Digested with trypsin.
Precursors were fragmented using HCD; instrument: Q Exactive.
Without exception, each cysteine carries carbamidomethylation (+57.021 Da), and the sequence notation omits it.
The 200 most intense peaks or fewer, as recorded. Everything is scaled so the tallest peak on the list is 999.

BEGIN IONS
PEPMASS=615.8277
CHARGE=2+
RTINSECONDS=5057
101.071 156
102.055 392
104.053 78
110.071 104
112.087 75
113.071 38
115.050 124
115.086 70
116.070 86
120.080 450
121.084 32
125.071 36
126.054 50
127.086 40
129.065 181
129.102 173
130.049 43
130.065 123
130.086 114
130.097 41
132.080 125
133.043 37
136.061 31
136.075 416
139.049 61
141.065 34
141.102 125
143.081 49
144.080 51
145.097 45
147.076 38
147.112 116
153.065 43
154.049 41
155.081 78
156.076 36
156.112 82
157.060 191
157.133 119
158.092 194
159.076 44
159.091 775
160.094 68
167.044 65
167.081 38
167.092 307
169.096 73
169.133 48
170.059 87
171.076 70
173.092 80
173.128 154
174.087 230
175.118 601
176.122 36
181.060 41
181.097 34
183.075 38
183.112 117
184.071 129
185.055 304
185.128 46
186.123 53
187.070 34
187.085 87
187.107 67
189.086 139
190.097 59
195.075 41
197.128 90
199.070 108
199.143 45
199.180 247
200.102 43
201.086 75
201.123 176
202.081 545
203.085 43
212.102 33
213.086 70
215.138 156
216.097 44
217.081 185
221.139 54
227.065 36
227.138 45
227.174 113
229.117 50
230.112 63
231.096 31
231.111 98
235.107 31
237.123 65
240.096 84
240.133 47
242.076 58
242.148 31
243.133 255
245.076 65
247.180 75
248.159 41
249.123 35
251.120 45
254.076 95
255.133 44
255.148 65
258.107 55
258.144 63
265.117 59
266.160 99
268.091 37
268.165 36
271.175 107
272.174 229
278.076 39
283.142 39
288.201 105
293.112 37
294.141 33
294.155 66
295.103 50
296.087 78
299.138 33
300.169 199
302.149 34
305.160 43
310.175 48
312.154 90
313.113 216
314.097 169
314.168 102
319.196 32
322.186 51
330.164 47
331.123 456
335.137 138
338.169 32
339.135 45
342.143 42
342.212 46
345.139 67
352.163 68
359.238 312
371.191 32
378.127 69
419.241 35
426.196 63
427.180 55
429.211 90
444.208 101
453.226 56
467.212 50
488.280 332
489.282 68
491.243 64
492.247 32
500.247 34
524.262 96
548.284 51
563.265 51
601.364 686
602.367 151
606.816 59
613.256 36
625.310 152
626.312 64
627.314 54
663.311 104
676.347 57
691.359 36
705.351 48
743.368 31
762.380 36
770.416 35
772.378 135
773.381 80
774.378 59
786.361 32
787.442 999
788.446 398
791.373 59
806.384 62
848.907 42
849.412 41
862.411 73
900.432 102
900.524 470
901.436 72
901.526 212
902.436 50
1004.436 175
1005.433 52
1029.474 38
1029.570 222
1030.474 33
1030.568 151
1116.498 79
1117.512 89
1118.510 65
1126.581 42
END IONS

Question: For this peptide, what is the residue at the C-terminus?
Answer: Residue: arginine (R).

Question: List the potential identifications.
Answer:
1. NSELWLEAIR - 0.99

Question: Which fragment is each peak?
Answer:
ion	m/z
E immonium	102.06
R-NH3 immonium	112.09
int. AI-CO	157.13
y1-NH3	158.09
W immonium	159.09
W immonium isotope	160.09
int. EA-CO	173.09
a2	174.09
y1	175.12
y1 isotope	176.12
int. EA-H2O	183.08
b2-H2O	184.07
b2-NH3	185.06
int. AI	185.13
int. SE-CO	189.09
int. SE-H2O	199.07
int. EA	201.09
b2	202.08
b2 isotope	203.09
int. EL-CO	215.14
int. SE	217.08
int. EL	243.13
y2-NH3	271.18
int. LW-CO	272.17
y2	288.20
int. LW	300.17
int. SEL-H2O	312.15
b3-H2O	313.11
b3-NH3	314.10
int. LEA	314.17
int. SEL	330.16
b3	331.12
y3-NH3	342.21
y3	359.24
b4-H2O	426.20
b4-NH3	427.18
int. ELW	429.21
b4	444.21
y4	488.28
y4 isotope	489.28
int. WLEA	500.25
y5	601.36
y5 isotope	602.37
p-H2O++	606.82
b5-NH3	613.26
b6	743.37
y6-NH3	770.42
y6	787.44
y6 isotope	788.45
y7	900.52
y7 isotope	901.53
y8	1029.57
y8 isotope	1030.57

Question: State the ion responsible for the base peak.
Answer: Peak m/z 787.442 -> y6: the last 6 residues (WLEAIR), charge 1+.

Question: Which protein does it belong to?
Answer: Pre-mRNA-processing factor 6 (Bma-prp-6, A0A1P6BLA7), residues 805 to 814.

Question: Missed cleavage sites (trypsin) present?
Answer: Missed cleavages: none.